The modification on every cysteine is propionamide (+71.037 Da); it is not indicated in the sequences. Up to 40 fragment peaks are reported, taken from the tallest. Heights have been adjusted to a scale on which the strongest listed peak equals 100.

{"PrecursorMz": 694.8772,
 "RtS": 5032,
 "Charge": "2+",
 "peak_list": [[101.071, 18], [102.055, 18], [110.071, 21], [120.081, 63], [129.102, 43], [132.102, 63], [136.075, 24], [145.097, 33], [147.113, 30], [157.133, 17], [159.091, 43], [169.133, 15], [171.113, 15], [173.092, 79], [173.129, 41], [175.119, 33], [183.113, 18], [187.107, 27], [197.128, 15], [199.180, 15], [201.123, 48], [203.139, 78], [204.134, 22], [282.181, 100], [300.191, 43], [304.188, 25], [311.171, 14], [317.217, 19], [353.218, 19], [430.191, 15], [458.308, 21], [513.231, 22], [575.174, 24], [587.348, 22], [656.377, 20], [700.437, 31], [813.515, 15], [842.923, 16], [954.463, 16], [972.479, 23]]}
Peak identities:
y1 +L 132.102
y2 +A 203.139
y3 +T 304.188
b2 +VS 187.107
b3 +L 300.191
b6 +LGW 656.377
b10 972.479
b3-H2O 282.181
b10-H2O 954.463
imm. W 159.091
Proposed sequence: VSLLGWSDGGITAL (firm, 99%)
Calculated mass: 1387.7347 Da | Bonds covered: 7 of 13 | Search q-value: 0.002 | Termini: one end was not made by the enzyme | Residues the ladder does not order: V1-S2, L4-W6, S7-G10

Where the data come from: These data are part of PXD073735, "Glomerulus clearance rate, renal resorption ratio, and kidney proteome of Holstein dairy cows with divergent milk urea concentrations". The sample comes from Bos taurus. Conditions of this sample: strain: German Holstein; material: kidney cortex and medulla; medium: total mixed ration, 15% crude protein. Digested with trypsin. The measurements were made on Q Exactive HF.